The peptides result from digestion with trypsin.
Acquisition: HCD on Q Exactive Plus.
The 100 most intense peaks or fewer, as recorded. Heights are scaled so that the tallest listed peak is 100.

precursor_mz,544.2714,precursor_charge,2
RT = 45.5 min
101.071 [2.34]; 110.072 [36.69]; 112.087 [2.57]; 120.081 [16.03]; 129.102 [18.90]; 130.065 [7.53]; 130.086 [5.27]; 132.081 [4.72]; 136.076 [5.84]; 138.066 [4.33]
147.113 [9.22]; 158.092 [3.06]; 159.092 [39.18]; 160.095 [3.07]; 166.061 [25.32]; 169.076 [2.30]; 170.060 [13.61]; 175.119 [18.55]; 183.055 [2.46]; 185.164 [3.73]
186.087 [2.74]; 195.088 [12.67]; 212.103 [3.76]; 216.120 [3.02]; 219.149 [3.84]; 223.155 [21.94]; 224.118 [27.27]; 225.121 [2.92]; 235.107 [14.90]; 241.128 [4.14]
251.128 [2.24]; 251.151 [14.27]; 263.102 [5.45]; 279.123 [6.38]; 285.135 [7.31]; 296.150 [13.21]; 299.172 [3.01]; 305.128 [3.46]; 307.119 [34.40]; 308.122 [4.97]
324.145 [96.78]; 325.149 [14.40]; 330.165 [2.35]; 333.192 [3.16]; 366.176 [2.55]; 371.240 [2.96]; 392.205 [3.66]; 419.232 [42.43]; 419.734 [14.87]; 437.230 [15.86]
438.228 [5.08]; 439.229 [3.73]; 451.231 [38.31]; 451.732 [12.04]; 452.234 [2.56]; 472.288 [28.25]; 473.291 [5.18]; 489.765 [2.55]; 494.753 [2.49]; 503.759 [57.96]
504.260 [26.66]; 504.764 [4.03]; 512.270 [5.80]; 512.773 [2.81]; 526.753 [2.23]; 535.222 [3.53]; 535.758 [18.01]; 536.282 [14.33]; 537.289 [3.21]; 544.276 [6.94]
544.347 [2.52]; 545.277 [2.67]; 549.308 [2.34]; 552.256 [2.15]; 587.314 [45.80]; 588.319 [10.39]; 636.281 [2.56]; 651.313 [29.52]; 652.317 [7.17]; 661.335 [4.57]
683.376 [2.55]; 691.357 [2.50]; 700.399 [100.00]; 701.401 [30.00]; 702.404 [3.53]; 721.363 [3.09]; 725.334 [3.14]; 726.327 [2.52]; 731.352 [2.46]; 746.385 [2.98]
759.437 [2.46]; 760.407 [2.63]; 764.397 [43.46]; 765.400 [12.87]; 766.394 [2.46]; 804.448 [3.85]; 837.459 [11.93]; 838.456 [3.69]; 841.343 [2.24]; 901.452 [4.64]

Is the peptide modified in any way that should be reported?
Yes. Modification(s): oxidation on M7.

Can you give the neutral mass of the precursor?
1086.528 Da, the result of (m/z minus 1.00728) times 2.

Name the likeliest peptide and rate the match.
WHIDTIM(ox)R
Match confidence: almost certain, 99%
Competing matches: none found

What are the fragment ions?
110.07: imm H, 112.09: imm R-NH3, 158.09: y1-NH3, 159.09: imm W, 160.10: imm W+i, 175.12: y1, 296.15: a2, 305.13: y2-NH3, 324.15: b2, 325.15: b2+i, 330.17: internal-IDT, 366.18: internal-HID, 371.24: y3-CH4SO, 419.23: y7-CH4SO^2, 419.73: y7-CH4SO^2+i, 437.23: b3, 451.23: y7^2, 451.73: y7^2+i, 452.23: y7^2+2i, 472.29: y4-CH4SO, 473.29: y4-CH4SO+i, 512.27: p-CH4SO^2, 512.77: p-CH4SO^2+i, 535.76: p-NH3^2, 536.28: y4, 537.29: y4+i, 552.26: b4, 587.31: y5-CH4SO, 588.32: y5-CH4SO+i, 651.31: y5, 652.32: y5+i, 700.40: y6-CH4SO, 701.40: y6-CH4SO+i, 702.40: y6-CH4SO+2i, 746.39: y6-H2O, 764.40: y6, 765.40: y6+i, 766.39: b6, 837.46: y7-CH4SO, 838.46: y7-CH4SO+i, 901.45: y7

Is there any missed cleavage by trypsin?
The peptide contains none.

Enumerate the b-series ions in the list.
b2, b3, b4 and b6.

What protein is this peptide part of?
AP-1 complex subunit gamma-1 (AP1G1, O43747), residues 417 to 424.